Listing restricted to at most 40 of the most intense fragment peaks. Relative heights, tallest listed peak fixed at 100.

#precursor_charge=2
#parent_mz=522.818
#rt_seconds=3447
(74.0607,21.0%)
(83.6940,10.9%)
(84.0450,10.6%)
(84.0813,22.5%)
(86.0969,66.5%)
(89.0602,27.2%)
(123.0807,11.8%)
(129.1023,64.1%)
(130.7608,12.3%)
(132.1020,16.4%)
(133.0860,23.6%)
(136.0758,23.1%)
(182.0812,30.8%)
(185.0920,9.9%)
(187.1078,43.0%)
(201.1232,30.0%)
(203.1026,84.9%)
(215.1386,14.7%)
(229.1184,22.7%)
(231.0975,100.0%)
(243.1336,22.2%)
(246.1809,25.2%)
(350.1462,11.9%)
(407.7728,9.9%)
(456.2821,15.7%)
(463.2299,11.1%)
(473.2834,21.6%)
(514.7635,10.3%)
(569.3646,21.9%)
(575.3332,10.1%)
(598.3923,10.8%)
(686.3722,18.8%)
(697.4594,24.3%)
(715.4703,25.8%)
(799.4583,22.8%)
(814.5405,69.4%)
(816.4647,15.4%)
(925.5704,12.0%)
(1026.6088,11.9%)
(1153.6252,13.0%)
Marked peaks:
- 246.1809: y2
- 715.4703: y6
- 814.5405: y7
- 407.7728: y7^2+
- 231.0975: b2
- 686.3722: b6
- 799.4583: b7
- 697.4594: y6-18
- 925.5704: y8-18
- 74.0607: a1
- 203.1026: a2
- 201.1232: int(EV-28)
- 229.1184: int(EV)
- 456.2821: int(VDKI)
- 84.0450: imm. E-18
- 84.0813: imm. K-17
- 86.0969: imm. L/I
Proposed peptide: TEVDKILKV
Confidence in the match: secure, 99%
Alternative assignments: -
Formula: C47H85N11O15
Monoisotopic mass: 1043.6227 Da
Explained intensity: 57%
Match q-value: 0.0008
Taxon: Homo sapiens
Order taken from the database: T1-E2, D4-I6, K8-V9

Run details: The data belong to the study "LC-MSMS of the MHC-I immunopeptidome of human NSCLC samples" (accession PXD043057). Sample: Homo sapiens. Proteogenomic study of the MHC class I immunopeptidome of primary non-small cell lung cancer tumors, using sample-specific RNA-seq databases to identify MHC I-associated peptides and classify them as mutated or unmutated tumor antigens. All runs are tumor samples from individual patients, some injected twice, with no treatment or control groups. Sample conditions: material: lung tumor tissue; clinical group: non-small cell lung carcinoma; extract: MHC class I immunoprecipitation (W6/32), eluted peptides. Which protease was used? None; the peptides were measured undigested. Measurements were performed with orbitrap as the instrument.